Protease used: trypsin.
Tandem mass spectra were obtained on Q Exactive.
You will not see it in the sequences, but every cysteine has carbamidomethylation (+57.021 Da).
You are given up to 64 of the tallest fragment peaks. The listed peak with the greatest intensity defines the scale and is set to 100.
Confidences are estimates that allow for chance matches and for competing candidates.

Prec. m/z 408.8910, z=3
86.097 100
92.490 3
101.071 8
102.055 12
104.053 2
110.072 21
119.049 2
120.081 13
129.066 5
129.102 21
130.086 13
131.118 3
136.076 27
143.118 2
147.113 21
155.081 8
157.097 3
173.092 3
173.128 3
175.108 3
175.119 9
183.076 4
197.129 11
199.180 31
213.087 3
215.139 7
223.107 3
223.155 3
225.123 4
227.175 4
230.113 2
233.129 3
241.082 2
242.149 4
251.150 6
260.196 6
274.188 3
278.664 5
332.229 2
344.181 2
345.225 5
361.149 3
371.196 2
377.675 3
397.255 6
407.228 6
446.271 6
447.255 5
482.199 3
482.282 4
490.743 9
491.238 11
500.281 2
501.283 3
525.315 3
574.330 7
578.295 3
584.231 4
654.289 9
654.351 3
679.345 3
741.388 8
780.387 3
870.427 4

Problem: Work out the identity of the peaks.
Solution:
y1 +K 147.113
y2 +L 260.196
y3 +H 397.255
y4 +Q 525.315
y5 +E 654.351
y6 +S 741.388
y6(2+) 371.196
y7 +E 870.427
b2 +LI 227.175
y1-H2O 129.102
y1-NH3 130.086
y8-H2O(2+) 490.743
y8-NH3(2+) 491.238
a2 199.180
int. HL-CO 223.155
int. IQ 242.149
int. HL 251.150
int. SEQH 482.199
imm(L/I) 86.097
imm(Q) 101.071
imm(E) 102.055
imm(H) 110.072

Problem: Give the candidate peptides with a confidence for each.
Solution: LIQESEQHLK (99%)

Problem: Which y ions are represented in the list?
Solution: y1, y2, y3, y4, y5, y6 and y7.

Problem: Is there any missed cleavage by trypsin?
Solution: Missed sites: 0.